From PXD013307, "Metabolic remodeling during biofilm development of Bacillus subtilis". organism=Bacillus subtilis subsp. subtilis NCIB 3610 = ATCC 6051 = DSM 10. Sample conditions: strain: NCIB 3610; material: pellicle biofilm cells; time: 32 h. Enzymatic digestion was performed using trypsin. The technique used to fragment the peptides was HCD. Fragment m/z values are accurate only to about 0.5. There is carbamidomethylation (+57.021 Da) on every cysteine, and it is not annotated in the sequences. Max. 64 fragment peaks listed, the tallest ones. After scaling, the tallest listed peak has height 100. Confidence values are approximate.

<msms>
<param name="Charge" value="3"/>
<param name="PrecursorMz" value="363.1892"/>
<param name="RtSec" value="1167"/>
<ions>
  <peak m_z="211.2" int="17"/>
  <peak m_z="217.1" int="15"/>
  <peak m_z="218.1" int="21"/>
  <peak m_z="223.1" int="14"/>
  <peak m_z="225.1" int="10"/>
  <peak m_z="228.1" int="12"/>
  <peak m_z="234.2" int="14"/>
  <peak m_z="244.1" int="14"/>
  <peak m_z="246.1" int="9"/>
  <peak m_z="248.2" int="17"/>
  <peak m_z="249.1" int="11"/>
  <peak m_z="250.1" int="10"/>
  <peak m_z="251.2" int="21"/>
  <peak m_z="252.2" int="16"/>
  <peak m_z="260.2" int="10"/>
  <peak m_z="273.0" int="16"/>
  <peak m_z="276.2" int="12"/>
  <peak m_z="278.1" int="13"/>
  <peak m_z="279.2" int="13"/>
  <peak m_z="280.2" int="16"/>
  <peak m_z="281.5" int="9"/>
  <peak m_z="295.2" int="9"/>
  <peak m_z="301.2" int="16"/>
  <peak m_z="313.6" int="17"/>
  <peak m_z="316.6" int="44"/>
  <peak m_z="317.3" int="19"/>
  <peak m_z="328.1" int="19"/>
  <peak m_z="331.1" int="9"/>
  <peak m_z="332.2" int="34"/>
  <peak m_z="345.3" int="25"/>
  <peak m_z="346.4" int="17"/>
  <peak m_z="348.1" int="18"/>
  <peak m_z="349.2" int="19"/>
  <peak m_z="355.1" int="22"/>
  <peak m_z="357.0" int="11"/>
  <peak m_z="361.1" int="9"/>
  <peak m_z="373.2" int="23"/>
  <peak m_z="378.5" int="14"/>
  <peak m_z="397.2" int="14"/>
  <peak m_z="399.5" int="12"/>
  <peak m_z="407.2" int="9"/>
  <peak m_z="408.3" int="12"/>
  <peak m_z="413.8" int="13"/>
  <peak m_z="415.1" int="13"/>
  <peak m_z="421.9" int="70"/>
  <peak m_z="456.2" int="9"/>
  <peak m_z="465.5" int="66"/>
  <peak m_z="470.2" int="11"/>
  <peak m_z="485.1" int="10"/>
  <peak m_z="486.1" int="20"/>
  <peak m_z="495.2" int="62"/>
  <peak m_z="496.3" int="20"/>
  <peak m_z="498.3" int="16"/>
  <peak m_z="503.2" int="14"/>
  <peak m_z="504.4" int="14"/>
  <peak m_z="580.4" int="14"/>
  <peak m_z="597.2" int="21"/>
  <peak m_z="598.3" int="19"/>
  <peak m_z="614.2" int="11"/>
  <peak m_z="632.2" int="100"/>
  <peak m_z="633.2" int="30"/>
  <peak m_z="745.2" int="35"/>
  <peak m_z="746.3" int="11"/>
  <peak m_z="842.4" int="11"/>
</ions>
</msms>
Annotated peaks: {"218.1": "y2 +AK", "332.2": "y3 +N", "495.2": "y4 +Y", "632.2": "y5 +H", "316.6": "y5 2+", "745.2": "y6 +I", "373.2": "y6 2+", "842.4": "y7 +P", "421.9": "y7 2+", "465.5": "y8 2+ +S", "246.1": "b3 +SAS", "456.2": "b5 +PI", "496.3": "y4 13C", "633.2": "y5 13C", "746.3": "y6 13C"}
Ranking:
1) SASPIHYNAK: 99%
Monoisotopic mass: 1086.5458 Da; Matched intensity: 44%; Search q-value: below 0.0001; From protein: Toxin YqcG (yqcG, P45942); Taxon: Bacillus subtilis; Neutral mass: 1086.546 Da; Order not fixed by the main ion series: S1-A2, A9-K10